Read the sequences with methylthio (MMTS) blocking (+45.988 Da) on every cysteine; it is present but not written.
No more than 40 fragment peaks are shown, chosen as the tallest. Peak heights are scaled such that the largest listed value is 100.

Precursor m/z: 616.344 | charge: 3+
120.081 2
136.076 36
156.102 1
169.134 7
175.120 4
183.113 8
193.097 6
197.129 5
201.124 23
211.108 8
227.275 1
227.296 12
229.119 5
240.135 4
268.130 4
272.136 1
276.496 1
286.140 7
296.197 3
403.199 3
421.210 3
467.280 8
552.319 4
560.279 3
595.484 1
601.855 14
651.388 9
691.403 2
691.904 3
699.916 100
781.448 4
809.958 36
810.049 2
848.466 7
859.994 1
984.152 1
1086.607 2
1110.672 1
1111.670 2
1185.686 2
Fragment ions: y1 (175.120) | y8 (848.466) | y10²⁺ (552.319) | y11²⁺ (601.855) | y12²⁺ (651.388) | y13²⁺ (699.916) | y14²⁺ (781.448) | y15²⁺ (809.958) | b2 (229.119) | b3 (286.140) | y3-NH3 (272.136) | y10-NH3 (1086.607) | y11-NH3 (1185.686) | y13-NH3²⁺ (691.403) | b2-H2O (211.108) | b3-H2O (268.130) | a2 (201.124) | int PV-CO (169.134) | int PV (197.129) | int PVV (296.197) | immonium Y (136.076) | y13-NH3²⁺+i (691.904)
Assignment: EVGYPVVVRPSYVLGGR 99%
PTMs: none
Chemical formula: C85H135N23O23
Calculated monoisotopic mass: 1846.0101 Da
Matched intensity: 82%
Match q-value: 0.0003
Neutral mass: 1846.010 Da
Order not shown by the fragments: E1-V2, V8-R9, P10-G16

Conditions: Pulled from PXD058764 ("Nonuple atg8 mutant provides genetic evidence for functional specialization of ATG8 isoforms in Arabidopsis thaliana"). The sample analysed here came from Arabidopsis thaliana. Sample conditions: strain: Col-0; material: seedlings, 7-day-old; extract: streptavidin pull-down of biotinylated proteins, on-bead trypsin digest. Protein cleavage by trypsin. Peptides were fragmented with HCD and the spectra were recorded on Orbitrap Exploris 480.